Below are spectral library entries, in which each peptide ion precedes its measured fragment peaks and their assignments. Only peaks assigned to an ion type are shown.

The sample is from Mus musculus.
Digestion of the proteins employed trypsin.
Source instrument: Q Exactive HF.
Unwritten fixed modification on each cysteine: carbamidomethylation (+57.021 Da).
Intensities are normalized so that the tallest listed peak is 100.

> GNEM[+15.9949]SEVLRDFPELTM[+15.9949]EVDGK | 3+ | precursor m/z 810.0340
• 172.075|38 [b2]
• 187.104|20 [y2-NH3]
• 204.134|100 [y2]
• 284.086|34 [b3-NH3]
• 301.117|15 [b3]
• 319.162|44 [y3]
• 340.186|8 [int PEL]
• 378.131|8 [int TM[+15.9949]E]
• 385.221|12 [int LRD]
• 418.228|25 [y4]
• 484.291|11 [int VLRD]
• 529.256|7 [y5-H2O]
• 547.276|22 [y5]
• 694.299|9 [y6]
• 696.322|7 [b12^2]
• 731.358|18 [y7-CH4SO]
• 795.355|20 [y7]
• 908.428|11 [y8]
• 1037.470|9 [y9]
• 1147.499|8 [b10]
ID confidence: 90%

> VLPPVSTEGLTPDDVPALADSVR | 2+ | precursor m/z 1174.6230
• 175.118|22 [y1]
• 185.165|11 [a2]
• 187.071|4 [int EG]
• 195.113|9 [int PP]
• 197.127|9 [int PV]
• 213.160|10 [b2]
• 274.193|5 [y2]
• 284.158|10 [int PVS]
• 294.181|64 [int PPV]
• 353.215|6 [int PALA]
• 361.219|65 [y3]
• 381.213|32 [int PPVS]
• 427.179|6 [int PDDV]
• 468.240|7 [int PALAD]
• 476.245|7 [y4]
• 547.280|10 [y5]
• 611.303|20 [int PPVSTE]
• 660.362|9 [y6]
• 754.401|10 [y15-H2O^2]
• 811.422|10 [y8-NH3]
• 828.453|44 [y8]
• 927.520|82 [y9]
• 1042.561|34 [y10]
• 1157.563|6 [y11]
• 1254.629|100 [y12]
• 1355.671|34 [y13]
• 1468.747|6 [y14]
ID confidence: 99%

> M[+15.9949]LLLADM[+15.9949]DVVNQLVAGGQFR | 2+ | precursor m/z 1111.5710
• 175.119|31 [y1]
• 186.087|5 [int GQ]
• 197.129|24 [b2-CH4SO]
• 199.179|6 [int LL-CO]
• 227.175|10 [int LL]
• 233.131|52 [a2]
• 261.126|80 [b2]
• 263.068|5 [int DM[+15.9949]]
• 310.211|32 [b3-CH4SO]
• 322.188|8 [y2]
• 346.218|7 [a3]
• 356.198|9 [b3-H2O]
• 374.210|100 [b3]
• 447.186|4 [int LADM[+15.9949]]
• 449.129|9 [int ADM[+15.9949]D]
• 507.264|12 [y4]
• 564.290|34 [y5]
• 618.303|7 [y6-NH3]
• 635.323|71 [y6]
• 734.391|29 [y7]
• 847.465|19 [y8]
• 975.523|15 [y9]
• 1072.536|6 [y10-NH3]
• 1089.595|37 [y10]
• 1287.712|28 [y12]
• 1402.727|17 [y13]
ID confidence: 99%